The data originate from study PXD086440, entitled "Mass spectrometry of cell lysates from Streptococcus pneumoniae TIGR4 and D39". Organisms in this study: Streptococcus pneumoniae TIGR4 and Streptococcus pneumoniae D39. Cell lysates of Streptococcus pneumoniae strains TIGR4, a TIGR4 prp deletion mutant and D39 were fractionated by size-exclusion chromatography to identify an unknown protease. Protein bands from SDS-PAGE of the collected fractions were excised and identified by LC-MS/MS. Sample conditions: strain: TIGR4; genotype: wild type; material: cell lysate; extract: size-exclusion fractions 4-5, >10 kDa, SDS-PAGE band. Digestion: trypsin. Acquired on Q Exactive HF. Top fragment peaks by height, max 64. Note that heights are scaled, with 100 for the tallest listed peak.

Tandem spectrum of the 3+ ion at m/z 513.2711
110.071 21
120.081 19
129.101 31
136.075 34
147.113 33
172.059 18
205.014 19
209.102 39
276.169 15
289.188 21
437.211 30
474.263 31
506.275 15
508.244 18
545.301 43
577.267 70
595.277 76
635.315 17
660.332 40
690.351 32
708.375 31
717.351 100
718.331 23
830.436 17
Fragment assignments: {"y8+": 717.351, "b6+": 595.277, "b6-H2O+": 577.267, "y6+": 545.301, "y7+": 660.332, "b2+": 209.102, "y1+": 147.113, "b7-H2O+": 690.351, "y5+": 474.263, "b7+": 708.375, "y1-H2O+": 129.101, "b4+": 437.211, "y3+": 289.188, "H immonium": 110.071, "b5+": 508.244, "y9+": 830.436}
Top hit: HALDASILGDAGQAAK
Match confidence: 99%
Mass error: +1.2 ppm | Matched intensity: 80% | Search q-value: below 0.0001 | From protein: Pyruvate oxidase (spxB, Q54970) | Position in protein: 310-325 | Observed mass: 1536.791 Da